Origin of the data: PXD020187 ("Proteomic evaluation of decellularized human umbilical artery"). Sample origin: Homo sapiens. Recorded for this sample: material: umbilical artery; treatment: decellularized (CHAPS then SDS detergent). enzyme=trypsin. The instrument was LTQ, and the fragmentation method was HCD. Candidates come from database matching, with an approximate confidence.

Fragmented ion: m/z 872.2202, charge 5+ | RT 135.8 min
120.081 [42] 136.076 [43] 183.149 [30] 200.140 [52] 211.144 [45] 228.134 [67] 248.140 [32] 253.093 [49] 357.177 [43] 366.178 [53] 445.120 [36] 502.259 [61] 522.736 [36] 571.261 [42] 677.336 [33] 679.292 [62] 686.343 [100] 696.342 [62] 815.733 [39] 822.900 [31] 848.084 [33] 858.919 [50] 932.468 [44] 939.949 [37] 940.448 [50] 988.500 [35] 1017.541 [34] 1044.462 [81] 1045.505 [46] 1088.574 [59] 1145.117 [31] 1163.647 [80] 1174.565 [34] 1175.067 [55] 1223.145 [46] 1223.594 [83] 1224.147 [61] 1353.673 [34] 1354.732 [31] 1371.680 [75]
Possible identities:
- DHLPPPEEEPLVLMC[Carbamidomethyl]GPPPMIQYAC[Carbamidomethyl]LPNLDHVGHPTER with an M+1 precursor (prob. 0.80)
Ion assignments: 502.259 -> y(4)+; 696.342 -> y(6)+; 932.468 -> y(8)+; 1371.680 -> y(12)+; 686.343 -> y(12)++; 822.900 -> y(14)++; 939.949 -> y(16)++; 1174.565 -> y(20)++; 815.733 -> y(21)+++; 848.084 -> y(22)+++; 253.093 -> b(2)+; 366.178 -> b(3)+; 1044.462 -> b(9)+; 522.736 -> b(9)++; 571.261 -> b(10)++; 1353.673 -> b(12)+; 677.336 -> b(12)++; 183.149 -> int. LP-CO; 200.140 -> int. NL-CO; 211.144 -> int. LP; 228.134 -> int. NL; 679.292 -> int. PPPEEE; 136.076 -> imm(Y); 940.448 -> y(16)++ M+1; 1175.067 -> y(20)++ M+1